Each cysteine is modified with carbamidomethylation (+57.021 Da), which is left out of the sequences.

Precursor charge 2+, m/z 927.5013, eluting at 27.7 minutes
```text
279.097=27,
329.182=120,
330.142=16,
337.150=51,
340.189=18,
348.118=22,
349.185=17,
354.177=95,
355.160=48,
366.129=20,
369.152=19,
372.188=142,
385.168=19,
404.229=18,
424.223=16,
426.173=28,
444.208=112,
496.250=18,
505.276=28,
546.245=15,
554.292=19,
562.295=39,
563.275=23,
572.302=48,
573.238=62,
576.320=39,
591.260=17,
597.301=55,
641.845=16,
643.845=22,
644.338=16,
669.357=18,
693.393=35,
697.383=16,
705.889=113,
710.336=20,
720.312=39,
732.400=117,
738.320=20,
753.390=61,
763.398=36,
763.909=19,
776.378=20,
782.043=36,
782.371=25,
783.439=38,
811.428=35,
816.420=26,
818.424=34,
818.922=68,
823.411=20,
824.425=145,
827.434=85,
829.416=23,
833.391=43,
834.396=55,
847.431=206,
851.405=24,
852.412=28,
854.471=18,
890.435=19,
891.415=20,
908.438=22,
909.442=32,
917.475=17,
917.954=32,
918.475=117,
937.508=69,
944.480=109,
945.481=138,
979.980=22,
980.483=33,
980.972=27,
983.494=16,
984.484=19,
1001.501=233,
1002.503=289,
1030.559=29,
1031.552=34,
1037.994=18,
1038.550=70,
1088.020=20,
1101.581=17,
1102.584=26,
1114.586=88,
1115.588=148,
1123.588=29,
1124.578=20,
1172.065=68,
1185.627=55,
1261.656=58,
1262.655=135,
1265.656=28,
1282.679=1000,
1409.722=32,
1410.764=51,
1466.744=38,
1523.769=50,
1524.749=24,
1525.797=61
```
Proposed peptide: SIQDKPFTIAGVTFSSR [90%]
Modifications: none | Elemental formula: C83H132N22O26 | Theoretical neutral mass: 1852.9683 Da | Mass error: +10.6 ppm | Neutral mass: 1852.988 Da
Identified fragments:
- 349.185: y3
- 496.250: y4
- 597.301: y5
- 753.390: y7
- 824.425: y8
- 937.508: y9
- 1038.550: y10
- 1185.627: y11
- 1282.679: y12
- 641.845: y12^2+
- 1410.764: y13
- 705.889: y13^2+
- 1525.797: y14
- 763.398: y14^2+
- 827.434: y15^2+
- 329.182: b3
- 444.208: b4
- 572.302: b5
- 669.357: b6
- 816.420: b7
- 917.475: b8
- 1030.559: b9
- 1101.581: b10
- 1265.656: y12-17
- 697.383: y13-17^2+
- 818.424: y15-18^2+
- 818.922: y15-17^2+
- 554.292: b5-18
- 918.475: precursor-18^2+
- 372.188: int. QDK

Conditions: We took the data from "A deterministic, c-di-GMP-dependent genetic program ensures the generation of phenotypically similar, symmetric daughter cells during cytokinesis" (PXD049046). Material from Myxococcus xanthus was analysed. Sample details: material: cells; treatment: biotin 100 µM and cephalexin 35 µg/ml; time: 4 h; medium: 1% CTT liquid medium; extract: streptavidin enrichment of biotinylated proteins, on-bead tryptic digest. Cleaved with trypsin. Data were collected with HCD fragmentation on Orbitrap Exploris 480.